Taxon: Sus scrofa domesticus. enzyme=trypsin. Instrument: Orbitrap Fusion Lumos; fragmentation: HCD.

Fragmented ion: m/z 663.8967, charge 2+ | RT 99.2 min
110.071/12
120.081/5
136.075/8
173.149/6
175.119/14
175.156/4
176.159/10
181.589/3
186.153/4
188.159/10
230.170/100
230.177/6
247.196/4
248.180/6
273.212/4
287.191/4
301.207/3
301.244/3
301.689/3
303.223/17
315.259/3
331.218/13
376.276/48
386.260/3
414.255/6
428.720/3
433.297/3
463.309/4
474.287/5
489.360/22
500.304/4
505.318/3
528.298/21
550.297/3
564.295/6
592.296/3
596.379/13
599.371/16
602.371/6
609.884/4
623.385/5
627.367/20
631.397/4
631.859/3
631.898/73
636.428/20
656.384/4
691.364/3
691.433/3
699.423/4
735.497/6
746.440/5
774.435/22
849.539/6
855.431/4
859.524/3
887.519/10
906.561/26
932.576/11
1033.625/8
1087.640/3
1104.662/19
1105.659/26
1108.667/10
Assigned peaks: 120.08 (immonium F); 230.17 (whole tag); 303.22 (a1); 331.22 (b1); 376.28 (y1); 414.26 (b2-CH4SO); 489.36 (y2); 528.30 (b3-CH4SO); 592.30 (b3); 627.37 (b4-CH4SO); 631.90 (precursor-CH4SO++); 636.43 (y3); 691.36 (b4); 735.50 (y4); 774.44 (b5-CH4SO); 849.54 (y5); 887.52 (b6-CH4SO); 932.58 (y6-CH4SO)
Top candidate: [TMT6plex]-TM[Oxidation]NVFLK[TMT6plex], almost certain, 99%
Modified residues: a TMT 6/10/11-plex tag on the N-terminus, oxidation on M2 and a TMT 6/10/11-plex tag on K7; Formula: C55[13C]8H105N11[15N]2O15S; Error: +0.4 ppm; Matched intensity: 57%; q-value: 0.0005; Order taken from the database: none